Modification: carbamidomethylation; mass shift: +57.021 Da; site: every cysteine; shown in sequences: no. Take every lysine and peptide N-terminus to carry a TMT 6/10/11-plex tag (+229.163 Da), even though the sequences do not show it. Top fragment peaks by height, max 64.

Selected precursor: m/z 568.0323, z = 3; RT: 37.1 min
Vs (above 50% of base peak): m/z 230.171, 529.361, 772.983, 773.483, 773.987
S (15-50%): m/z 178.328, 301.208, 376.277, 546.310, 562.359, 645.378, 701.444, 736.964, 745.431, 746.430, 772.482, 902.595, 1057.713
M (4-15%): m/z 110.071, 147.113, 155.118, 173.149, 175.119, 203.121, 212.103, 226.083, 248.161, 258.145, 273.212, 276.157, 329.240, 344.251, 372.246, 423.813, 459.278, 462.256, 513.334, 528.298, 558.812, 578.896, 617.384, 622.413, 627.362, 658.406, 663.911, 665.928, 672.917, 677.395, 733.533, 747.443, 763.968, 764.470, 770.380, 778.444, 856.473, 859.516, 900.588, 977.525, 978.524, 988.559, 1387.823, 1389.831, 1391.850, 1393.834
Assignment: AASSVPNLKK [firm]
PTMs: only the fixed ones; Formula: C68[13C]12H139N16[15N]3O20; Calculated mass: 1701.0757 Da; Error: -0.4 ppm; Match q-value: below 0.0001
Matched peaks: 230.171 whole tag, 273.212 a1, 301.208 b1, 344.251 a2, 372.246 b2, 376.277 y1, 423.813 y3++, 459.278 b3, 528.298 b4-H2O, 529.361 y5++, 546.310 b4, 562.359 precursor-NH3+++, 578.896 y6++, 617.384 a5, 622.413 y7++, 627.362 b5-H2O, 645.378 b5, 663.911 b9++, 665.928 y8++, 701.444 y9++, 733.533 y2, 856.473 b7, 1057.713 y5

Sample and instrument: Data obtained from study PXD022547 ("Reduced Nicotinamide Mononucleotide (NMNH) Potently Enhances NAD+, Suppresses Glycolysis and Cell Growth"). Species: Homo sapiens. The sample: material: cultured cells. Digested with trypsin. The fragmentation method was HCD, and the measurements were made on Orbitrap Fusion Lumos.